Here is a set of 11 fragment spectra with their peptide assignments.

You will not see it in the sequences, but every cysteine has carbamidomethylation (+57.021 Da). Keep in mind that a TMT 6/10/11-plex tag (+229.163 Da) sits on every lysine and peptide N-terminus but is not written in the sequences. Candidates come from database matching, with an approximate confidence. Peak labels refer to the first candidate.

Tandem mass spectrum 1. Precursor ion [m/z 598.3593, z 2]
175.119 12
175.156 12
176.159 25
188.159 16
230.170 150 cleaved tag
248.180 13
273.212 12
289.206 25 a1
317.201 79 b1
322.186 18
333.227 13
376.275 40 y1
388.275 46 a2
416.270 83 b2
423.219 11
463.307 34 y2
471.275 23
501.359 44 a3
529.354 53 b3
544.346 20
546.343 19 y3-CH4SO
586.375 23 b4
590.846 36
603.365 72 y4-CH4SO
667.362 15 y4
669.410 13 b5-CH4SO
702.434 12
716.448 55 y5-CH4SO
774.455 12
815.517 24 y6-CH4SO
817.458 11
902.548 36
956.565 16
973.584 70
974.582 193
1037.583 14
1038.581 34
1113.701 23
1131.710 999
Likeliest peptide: SVIGM(+15.99)SK 99%
Mass error: -0.6 ppm; Explained intensity: 32%; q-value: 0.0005

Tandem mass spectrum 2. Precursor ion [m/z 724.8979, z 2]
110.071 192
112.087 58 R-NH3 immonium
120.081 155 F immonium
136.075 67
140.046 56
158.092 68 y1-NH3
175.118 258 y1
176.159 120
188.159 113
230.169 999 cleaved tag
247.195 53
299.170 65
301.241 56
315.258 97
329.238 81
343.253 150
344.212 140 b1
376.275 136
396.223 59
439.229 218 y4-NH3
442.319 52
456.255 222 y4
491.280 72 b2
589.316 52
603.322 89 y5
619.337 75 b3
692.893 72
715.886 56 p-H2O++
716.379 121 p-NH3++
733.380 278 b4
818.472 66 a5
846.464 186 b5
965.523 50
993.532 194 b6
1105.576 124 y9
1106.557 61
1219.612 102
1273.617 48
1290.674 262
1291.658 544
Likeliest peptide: NFQNIFPPSR 99%
Mass error: +2.6 ppm; Explained intensity: 58%; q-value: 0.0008

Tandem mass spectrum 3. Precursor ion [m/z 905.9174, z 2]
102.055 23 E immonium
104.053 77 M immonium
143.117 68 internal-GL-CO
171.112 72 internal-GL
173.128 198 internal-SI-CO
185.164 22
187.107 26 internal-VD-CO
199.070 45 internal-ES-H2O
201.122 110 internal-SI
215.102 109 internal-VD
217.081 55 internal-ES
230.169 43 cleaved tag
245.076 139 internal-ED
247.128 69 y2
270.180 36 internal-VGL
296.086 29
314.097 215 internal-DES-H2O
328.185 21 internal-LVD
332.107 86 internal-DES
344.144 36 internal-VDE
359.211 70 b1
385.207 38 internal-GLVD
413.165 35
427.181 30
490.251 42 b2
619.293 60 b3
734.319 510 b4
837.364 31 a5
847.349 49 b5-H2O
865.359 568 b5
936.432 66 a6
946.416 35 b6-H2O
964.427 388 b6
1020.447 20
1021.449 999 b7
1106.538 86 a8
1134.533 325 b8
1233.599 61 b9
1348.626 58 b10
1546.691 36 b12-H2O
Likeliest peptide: EMEDMVGLVDESID 99%
Mass error: -0.7 ppm; Explained intensity: 97%; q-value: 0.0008

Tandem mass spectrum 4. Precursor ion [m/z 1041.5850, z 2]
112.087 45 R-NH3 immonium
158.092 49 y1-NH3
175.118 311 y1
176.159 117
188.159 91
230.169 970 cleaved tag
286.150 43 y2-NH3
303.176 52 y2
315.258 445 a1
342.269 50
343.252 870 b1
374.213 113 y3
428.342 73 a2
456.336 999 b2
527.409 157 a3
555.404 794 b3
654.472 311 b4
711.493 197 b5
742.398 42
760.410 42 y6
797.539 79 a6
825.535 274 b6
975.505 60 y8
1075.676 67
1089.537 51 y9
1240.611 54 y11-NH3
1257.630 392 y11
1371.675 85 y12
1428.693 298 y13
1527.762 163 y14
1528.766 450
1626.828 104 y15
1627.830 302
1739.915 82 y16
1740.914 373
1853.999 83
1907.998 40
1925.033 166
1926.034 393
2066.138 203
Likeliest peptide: ILVVGNPANTNCLIAQR 99%
Mass error: -3.1 ppm; Explained intensity: 75%; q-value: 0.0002

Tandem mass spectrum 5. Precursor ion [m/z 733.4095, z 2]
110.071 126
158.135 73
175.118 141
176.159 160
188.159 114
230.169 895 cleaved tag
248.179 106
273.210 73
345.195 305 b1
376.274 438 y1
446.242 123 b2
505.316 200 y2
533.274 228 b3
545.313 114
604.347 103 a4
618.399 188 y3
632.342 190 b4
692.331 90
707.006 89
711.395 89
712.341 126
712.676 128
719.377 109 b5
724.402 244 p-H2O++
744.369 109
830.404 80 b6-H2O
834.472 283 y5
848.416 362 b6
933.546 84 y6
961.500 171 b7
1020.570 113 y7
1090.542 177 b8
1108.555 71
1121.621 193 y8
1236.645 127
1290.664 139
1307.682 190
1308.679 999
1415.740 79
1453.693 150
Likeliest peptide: DTSVSEIEK 99%
Mass error: -2.2 ppm; Explained intensity: 58%; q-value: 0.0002

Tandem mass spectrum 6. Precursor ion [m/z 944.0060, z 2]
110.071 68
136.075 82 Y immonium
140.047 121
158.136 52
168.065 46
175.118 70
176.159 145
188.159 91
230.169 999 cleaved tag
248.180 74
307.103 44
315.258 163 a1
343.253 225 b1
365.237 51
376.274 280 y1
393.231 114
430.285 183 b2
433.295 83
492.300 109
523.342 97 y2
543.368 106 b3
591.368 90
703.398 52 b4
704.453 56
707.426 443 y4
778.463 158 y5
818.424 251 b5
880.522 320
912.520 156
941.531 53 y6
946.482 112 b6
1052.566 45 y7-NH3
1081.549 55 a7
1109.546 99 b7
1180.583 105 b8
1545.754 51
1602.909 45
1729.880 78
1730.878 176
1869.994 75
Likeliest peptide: ISLCDQYAPSFK 99%
Mass error: -2.1 ppm; Explained intensity: 62%; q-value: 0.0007

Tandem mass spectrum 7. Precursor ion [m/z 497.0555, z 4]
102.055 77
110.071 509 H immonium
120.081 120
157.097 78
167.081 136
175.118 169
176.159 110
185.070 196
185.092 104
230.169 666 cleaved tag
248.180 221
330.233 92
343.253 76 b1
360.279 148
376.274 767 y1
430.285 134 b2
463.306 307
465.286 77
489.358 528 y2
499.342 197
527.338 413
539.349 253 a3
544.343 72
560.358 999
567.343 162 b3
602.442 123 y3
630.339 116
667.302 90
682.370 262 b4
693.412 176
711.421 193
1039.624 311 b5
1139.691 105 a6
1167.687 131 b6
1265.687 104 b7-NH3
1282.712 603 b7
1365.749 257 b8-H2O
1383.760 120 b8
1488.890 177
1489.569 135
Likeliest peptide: LSHDKQDTLLK 99%
Mass error: +0.2 ppm; Explained intensity: 54%; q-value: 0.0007

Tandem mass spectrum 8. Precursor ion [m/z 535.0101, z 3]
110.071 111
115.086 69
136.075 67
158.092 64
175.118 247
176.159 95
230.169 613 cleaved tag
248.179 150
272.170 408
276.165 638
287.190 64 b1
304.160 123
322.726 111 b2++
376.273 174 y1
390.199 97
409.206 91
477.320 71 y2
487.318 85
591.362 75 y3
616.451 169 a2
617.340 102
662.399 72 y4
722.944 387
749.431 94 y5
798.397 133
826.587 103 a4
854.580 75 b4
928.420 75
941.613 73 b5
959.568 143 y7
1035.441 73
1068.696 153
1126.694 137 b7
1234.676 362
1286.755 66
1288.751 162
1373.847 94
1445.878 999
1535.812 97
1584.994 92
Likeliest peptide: GKPLSANTK 99%
Mass error: +0.7 ppm; Explained intensity: 28%; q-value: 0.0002

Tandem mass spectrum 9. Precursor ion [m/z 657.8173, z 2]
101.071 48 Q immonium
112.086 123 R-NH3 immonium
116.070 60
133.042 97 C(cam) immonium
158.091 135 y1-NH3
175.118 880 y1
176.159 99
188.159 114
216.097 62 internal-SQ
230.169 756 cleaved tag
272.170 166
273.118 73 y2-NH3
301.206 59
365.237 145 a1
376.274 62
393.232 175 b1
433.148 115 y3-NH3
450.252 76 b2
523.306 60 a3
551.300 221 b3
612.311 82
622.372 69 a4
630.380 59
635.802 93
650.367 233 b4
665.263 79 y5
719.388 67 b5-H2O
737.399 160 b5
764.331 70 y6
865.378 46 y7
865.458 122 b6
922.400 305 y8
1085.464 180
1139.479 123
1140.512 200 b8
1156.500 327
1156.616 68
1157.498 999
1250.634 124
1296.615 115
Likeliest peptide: YGTVSQCDR 99%
Mass error: -2.8 ppm; Explained intensity: 61%; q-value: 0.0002

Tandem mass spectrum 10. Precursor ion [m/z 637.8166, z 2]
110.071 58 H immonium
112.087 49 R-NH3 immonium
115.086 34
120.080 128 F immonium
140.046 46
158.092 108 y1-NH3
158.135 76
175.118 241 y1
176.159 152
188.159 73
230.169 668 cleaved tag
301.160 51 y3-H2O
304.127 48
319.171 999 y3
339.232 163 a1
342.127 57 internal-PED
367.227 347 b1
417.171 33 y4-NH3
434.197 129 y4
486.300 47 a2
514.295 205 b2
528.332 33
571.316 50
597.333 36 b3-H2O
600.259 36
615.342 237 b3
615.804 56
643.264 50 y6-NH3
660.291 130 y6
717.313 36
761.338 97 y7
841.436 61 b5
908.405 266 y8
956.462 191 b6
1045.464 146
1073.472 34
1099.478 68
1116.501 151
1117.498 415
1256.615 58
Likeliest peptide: HFTPEDGSR 99%
Mass error: -5.3 ppm; Explained intensity: 74%; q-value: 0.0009

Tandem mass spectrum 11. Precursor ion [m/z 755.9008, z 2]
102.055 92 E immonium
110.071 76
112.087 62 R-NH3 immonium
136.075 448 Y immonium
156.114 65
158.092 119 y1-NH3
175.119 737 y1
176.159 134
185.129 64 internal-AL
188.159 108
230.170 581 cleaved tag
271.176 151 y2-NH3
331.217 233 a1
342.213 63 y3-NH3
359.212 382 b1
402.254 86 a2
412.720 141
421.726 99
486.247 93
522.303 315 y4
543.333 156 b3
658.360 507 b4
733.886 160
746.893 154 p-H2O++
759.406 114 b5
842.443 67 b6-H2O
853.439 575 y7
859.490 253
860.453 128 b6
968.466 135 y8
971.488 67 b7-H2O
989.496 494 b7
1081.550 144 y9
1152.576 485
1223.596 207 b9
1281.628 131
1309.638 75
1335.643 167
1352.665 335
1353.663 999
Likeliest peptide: EALDTTEYAIR 99%
Mass error: -0.5 ppm; Explained intensity: 65%; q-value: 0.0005

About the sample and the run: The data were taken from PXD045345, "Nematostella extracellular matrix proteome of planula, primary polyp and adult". Taxon: Nematostella vectensis. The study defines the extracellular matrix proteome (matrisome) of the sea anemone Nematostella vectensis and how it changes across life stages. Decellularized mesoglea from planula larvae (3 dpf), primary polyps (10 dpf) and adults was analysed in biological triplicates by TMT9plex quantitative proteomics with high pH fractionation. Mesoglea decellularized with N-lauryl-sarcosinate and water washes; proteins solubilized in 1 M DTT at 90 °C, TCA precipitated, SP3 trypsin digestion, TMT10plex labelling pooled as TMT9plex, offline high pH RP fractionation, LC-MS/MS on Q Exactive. Enzyme used for proteolysis: trypsin. The spectra were recorded on Q Exactive.